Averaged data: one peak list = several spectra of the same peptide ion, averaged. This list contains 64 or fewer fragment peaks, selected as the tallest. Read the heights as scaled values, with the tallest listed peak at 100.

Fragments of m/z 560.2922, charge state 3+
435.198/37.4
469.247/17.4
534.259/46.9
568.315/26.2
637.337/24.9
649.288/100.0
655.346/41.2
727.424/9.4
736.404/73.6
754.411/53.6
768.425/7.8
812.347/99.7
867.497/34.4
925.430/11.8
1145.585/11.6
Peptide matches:
* LAHFVSVLYDVAC(cam)GK (99%)
Mods: carbamidomethylation on C13 | Monoisotopic mass: 1677.8549 Da
Annotation: y6 649.288, y7 812.347, b7-H2O 736.404, b7 754.411, y5 534.259, b6 655.346, y4 435.198, b8 867.497, b5 568.315, b6-H2O 637.337, b4 469.247, y8 925.430, b10 1145.585

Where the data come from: This one is from Zea mays. The fragmentation method was CID.